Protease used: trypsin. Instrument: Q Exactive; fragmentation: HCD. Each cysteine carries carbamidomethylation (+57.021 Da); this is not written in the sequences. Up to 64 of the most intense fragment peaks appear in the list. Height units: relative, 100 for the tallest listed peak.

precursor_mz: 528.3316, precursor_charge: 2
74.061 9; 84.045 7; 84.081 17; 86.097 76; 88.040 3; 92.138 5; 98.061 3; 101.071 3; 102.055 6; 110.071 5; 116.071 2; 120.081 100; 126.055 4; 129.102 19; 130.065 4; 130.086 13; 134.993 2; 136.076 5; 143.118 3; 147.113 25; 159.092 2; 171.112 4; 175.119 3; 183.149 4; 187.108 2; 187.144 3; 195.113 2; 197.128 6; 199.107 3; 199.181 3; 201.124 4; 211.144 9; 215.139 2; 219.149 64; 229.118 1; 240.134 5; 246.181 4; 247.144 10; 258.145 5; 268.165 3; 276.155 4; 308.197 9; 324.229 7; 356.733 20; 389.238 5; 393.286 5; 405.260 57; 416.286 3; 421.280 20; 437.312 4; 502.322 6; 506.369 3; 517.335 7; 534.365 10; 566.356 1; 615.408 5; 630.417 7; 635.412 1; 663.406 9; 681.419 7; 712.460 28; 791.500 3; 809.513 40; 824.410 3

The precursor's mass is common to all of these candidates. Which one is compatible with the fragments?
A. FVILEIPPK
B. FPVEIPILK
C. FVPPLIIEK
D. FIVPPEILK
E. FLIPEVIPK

C, sequence FVPPLIIEK. Match counts for b and y ions: 4 for A, 3 for B, 10 for C, 2 for D and 1 for E.

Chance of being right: 99%
Fragment ions:
- 84.045: Imm-E-H2O
- 84.081: Imm-K-NH3
- 86.097: Imm-L/I
- 102.055: Imm-E
- 120.081: Imm-F
- 129.102: y1-H2O
- 130.086: y1-NH3
- 147.113: y1
- 183.149: int PL-CO
- 195.113: int PP
- 197.128: int VP
- 211.144: int PL
- 219.149: a2
- 247.144: b2
- 258.145: y2-H2O
- 276.155: y2
- 308.197: int PPL
- 324.229: int PLI
- 356.733: y6^2
- 389.238: y3
- 405.260: y7^2
- 421.280: int PPLI
- 437.312: int PLII
- 502.322: y4
- 534.365: int PPLII
- 566.356: int PLIIE
- 615.408: y5
- 663.406: int PPLIIE
- 712.460: y6
- 791.500: y7-H2O
- 809.513: y7